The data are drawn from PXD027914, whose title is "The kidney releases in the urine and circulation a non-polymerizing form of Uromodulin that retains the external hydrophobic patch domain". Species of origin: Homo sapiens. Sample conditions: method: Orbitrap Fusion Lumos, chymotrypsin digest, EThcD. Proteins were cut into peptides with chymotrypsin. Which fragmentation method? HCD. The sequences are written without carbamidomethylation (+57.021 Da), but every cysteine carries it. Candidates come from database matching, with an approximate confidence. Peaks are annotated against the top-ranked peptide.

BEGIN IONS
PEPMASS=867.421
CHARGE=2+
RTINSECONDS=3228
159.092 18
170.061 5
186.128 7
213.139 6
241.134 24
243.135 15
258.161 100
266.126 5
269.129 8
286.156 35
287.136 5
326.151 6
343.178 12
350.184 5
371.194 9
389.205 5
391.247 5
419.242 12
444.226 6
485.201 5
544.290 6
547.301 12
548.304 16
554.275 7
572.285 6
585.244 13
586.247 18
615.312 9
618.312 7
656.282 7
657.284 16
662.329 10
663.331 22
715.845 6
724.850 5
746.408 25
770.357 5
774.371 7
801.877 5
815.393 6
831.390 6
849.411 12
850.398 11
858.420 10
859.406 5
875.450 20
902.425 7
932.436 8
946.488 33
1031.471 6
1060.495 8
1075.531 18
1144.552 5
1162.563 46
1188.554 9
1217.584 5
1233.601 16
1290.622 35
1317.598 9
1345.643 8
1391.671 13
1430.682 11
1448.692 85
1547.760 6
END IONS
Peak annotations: 258.161 = a2 | 1448.692 = y15 | 1162.563 = y11 | 286.156 = b2 | 1290.622 = y13 | 946.488 = y9 | 746.408 = y7 | 875.450 = y8 | 1075.531 = y10 | 159.092 = imm. W | 1233.601 = y12 | 243.135 = y2-H2O | 1391.671 = y14 | 343.178 = b3 | 1430.682 = y15-H2O | 858.420 = precursor-H2O^2 | 371.194 = y3-H2O | 1345.643 = b14 | 618.312 = y6 | 554.275 = b6-H2O | 715.845 = y15-H2O^2 | 572.285 = b6 | 1547.760 = y16 | 544.290 = a6 | 444.226 = b4 | 770.357 = b8-H2O | 287.136 = internal-GTGA | 801.877 = b16^2 | 389.205 = y3 | 724.850 = y15^2 | 859.406 = b9 | 1217.584 = b12 | 1144.552 = y11-H2O
Interpretation: WVGTGASEAEKTGAQEL
Confidence: confident
Theoretical neutral mass: 1732.8268 Da
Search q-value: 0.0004
Source protein: Gelsolin (GSN, P06396)
Organism: Homo sapiens
Precursor neutral mass: 1732.827 Da
Order not fixed by the main ion series: G13-A14, Q15-E16